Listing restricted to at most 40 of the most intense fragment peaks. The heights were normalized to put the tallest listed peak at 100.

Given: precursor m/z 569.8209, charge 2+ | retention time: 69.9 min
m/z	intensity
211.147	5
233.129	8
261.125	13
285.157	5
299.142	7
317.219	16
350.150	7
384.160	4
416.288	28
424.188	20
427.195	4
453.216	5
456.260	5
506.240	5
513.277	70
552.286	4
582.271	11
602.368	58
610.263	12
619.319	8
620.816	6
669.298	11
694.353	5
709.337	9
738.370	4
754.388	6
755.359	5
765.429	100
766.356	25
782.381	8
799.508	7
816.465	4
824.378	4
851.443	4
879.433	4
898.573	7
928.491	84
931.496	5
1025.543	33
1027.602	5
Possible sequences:
  LPYYWVGIK (prob. 99%)
Mods: none
Mass error: +4.4 ppm
From protein: Glycerol-3-phosphate dehydrogenase, mitochondrial (GPD2, P43304)
Neutral mass: 1137.627 Da
Order not fixed by the main ion series: I8-K9
Peak annotations: 211.15 (b(2)) | 233.13 (PY-CO internal) | 261.13 (PY internal) | 317.22 (y(3)) | 350.15 (YW internal) | 416.29 (y(4)) | 424.19 (PYY internal) | 456.26 (WVGI internal) | 506.24 (YWVG internal) | 513.28 (y(8)^2) | 602.37 (y(5)) | 610.26 (PYYW internal) | 709.34 (PYYWV internal) | 765.43 (y(6)) | 766.36 (PYYWVG internal) | 851.44 (a(7)) | 879.43 (b(7)) | 928.49 (y(7)) | 1025.54 (y(8))

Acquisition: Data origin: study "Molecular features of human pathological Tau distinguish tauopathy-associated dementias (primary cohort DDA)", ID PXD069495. This sample is of Homo sapiens origin. Recorded for this sample: material: cerebral cortex; clinical group: chronic traumatic encephalopathy; extract: sarkosyl-insoluble fraction. For digestion, trypsin was used. These spectra were measured on timsTOF Pro.